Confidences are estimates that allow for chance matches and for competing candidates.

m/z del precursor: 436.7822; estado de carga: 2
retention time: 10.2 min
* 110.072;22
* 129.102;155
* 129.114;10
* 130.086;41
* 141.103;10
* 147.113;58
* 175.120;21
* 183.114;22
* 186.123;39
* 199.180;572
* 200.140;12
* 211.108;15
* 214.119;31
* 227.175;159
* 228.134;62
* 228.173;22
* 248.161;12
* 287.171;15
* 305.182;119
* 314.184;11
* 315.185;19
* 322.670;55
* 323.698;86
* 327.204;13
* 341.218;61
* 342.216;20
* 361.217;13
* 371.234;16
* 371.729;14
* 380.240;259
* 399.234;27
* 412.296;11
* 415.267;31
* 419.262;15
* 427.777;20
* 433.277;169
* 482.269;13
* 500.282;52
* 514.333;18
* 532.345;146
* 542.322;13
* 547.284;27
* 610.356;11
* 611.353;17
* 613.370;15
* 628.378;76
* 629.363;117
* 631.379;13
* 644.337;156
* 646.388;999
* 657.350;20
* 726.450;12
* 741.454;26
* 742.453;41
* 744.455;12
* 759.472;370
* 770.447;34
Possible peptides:
1. LLNVKGTK, probability 99%
Modified residues: none; Formula: C39H73N11O11; Calculated mass: 871.5491 Da; Precursor error: +0.9 ppm; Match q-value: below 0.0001; Protein match: succinate dehydrogenase (Amuc_0985, B2UQS9); Position in protein: 504-511; Protein's organism: Akkermansia muciniphila; Residues whose order the peaks leave open: none
Annotated peaks: 147.113 = y1, 248.161 = y2, 305.182 = y3, 433.277 = y4, 532.345 = y5, 646.388 = y6, 323.698 = y6 2+, 759.472 = y7, 380.240 = y7 2+, 227.175 = b2, 341.218 = b3, 726.450 = b7, 129.102 = y1-H2O, 130.086 = y1-NH3, 287.171 = y3-H2O, 415.267 = y4-H2O, 514.333 = y5-H2O, 628.378 = y6-H2O, 629.363 = y6-NH3, 315.185 = y6-NH3 2+, 741.454 = y7-H2O, 371.234 = y7-H2O 2+, 371.729 = y7-NH3 2+, 199.180 = a2, 427.777 = precursor-H2O 2+, 186.123 = int. KG, 200.140 = int. LN-CO, 214.119 = int. NV, 228.134 = int. LN, 327.204 = int. LNV, 342.216 = int. NVK, 399.234 = int. NVKG

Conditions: Taxon: Akkermansia muciniphila ATCC BAA-835. Recorded for this sample: strain: MucT (ATCC BAA-835); material: cells; medium: basal medium; treatment: vehicle control; time: 21 h. The protein sample was treated with trypsin for digestion. Fragmentation by HCD; spectra measured on Orbitrap Exploris 480.